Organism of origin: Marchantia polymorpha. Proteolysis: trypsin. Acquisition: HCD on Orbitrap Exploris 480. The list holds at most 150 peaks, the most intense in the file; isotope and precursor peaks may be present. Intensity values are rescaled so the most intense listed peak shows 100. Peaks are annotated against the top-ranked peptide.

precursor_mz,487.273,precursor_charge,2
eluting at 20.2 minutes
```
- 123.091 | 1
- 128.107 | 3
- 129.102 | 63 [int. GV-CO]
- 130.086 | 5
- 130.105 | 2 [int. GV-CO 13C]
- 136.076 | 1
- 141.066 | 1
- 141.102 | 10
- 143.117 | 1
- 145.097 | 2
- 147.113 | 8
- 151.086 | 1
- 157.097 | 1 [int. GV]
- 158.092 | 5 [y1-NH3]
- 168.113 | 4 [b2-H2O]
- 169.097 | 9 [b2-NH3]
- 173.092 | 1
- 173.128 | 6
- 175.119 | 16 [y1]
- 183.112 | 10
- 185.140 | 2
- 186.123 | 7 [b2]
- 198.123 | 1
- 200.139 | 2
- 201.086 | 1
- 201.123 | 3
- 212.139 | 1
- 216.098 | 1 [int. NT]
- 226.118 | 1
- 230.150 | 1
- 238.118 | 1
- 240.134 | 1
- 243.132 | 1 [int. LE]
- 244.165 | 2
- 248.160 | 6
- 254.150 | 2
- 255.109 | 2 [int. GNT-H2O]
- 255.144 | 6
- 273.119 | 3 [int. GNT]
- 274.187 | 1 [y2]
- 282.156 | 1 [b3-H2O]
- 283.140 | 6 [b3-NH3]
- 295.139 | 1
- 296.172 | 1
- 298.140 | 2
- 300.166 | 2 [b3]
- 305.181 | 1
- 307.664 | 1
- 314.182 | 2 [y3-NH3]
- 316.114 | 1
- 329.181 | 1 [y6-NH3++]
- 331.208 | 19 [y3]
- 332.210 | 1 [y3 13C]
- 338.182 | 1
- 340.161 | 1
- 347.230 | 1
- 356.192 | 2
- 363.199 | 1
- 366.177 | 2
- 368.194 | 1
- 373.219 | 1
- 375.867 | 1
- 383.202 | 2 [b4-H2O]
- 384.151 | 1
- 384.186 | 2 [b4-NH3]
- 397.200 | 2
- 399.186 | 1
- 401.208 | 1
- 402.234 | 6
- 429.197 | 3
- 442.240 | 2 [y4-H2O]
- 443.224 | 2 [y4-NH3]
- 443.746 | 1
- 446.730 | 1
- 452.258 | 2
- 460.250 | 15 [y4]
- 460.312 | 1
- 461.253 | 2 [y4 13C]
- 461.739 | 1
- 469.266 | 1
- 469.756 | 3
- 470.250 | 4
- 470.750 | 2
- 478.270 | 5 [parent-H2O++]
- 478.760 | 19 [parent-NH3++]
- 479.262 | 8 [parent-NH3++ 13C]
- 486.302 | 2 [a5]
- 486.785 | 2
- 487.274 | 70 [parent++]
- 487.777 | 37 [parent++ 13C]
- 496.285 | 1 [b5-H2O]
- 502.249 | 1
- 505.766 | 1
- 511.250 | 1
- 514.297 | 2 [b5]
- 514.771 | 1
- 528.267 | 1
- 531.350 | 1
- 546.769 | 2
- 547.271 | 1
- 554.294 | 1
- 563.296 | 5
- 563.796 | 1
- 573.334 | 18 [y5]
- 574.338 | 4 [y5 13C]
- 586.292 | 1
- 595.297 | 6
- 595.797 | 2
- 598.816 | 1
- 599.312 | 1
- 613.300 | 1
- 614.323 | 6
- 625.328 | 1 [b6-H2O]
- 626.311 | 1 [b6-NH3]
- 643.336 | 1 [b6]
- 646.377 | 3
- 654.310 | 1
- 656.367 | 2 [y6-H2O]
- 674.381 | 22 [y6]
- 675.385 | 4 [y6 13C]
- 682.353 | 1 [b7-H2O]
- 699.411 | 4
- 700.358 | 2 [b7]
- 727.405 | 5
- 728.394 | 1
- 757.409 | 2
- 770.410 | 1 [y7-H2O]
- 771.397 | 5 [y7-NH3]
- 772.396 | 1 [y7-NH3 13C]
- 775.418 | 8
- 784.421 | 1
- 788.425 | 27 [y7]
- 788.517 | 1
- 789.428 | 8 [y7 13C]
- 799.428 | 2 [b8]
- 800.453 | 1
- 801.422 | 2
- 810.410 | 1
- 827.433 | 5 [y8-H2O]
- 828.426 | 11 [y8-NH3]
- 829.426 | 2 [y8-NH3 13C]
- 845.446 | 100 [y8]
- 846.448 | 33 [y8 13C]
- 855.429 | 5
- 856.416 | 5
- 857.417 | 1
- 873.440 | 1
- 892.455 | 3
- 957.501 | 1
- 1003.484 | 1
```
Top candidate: KGNTLEGVR - 99%
Mods: none; Monoisotopic mass: 972.5352 Da; Share of listed intensity explained: 73%; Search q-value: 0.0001; Observed mass: 972.531 Da; Order not shown by the fragments: none